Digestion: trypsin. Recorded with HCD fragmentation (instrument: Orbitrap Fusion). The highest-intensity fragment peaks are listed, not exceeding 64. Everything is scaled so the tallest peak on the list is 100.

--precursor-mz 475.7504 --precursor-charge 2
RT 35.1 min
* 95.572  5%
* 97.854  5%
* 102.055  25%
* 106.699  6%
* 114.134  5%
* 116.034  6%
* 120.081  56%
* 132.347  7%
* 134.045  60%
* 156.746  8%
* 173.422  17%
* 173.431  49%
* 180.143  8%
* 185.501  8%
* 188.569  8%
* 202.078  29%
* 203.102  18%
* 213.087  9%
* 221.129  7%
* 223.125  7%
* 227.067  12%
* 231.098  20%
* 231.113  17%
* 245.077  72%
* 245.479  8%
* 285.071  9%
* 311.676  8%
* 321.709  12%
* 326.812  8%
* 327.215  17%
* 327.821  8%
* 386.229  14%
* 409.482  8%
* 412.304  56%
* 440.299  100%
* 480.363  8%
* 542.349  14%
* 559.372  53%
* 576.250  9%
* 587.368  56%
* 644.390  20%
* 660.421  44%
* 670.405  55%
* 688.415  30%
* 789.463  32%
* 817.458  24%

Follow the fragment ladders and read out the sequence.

The precursor ion (m/z 475.7504, charge 2+) has a neutral mass of 949.486 Da.

b ions in order from the N-terminus, measured from a proton (1.007):
b? 327.215: +326.208 = a stretch of undetermined residues
b? 440.299: +113.084 = L/I
b? 587.368: +147.069 = F
b? 688.415: +101.047 = T
b? 817.458: +129.043 = E
MH+ - H2O - last b ion: 115.02 = D

Together the steps give <gap 326.208>LFTED, with each open stretch written as its mass. Any L could be I.

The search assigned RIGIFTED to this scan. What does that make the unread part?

326.208: RIG, 326.207 by calculation
Peptide mass: 949.487 Da (calculated).

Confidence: confident
Peak annotations: 102.055 [imm(E)], 116.034 [y1-H2O], 120.081 [imm(F)], 134.045 [y1], 203.102 [internal TE-CO], 213.087 [internal TE-H2O], 231.098 [internal TE], 245.077 [y2-H2O], 327.215 [b3], 412.304 [a4], 440.299 [b4], 559.372 [a5], 587.368 [b5], 660.421 [a6], 670.405 [b6-H2O], 688.415 [b6], 789.463 [a7], 817.458 [b7]